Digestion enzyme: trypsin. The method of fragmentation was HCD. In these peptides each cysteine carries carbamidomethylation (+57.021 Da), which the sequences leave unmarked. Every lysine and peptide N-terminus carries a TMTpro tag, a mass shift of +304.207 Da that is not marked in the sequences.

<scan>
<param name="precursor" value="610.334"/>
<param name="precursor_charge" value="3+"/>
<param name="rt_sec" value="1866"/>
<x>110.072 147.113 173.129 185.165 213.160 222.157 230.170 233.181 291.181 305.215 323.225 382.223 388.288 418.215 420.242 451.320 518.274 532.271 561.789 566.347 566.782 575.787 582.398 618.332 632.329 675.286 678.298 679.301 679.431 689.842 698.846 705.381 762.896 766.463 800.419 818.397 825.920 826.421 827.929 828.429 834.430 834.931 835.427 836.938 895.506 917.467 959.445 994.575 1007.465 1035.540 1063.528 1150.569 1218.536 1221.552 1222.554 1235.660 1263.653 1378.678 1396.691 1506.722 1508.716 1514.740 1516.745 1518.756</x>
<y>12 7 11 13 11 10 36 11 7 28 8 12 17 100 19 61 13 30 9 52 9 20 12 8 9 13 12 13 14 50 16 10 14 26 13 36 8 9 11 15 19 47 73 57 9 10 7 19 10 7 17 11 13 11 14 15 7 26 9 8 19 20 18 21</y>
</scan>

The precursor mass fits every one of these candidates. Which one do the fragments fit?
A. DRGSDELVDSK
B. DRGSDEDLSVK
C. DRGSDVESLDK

Answer: C, DRGSDVESLDK. Matching b and y ions: 8 for A, 8 for B and 18 for C.

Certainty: high
Peak labels:
y1+	451.320
y2+	566.347
y3+	679.431
y4+	766.463
y5+	895.506
y6+	994.575
y10++	705.381
b1+	420.242
b5+	835.427
b5++	418.215
b7+	1063.528
b7++	532.271
b8+	1150.569
b8++	575.787
b9+	1263.653
b9++	632.329
b10+	1378.678
b10++	689.842
y9-H2O++	618.332
b5-NH3+	818.397
b6-NH3+	917.467
b8-H2O++	566.782
a7+	1035.540
a9+	1235.660
cleaved tag	305.215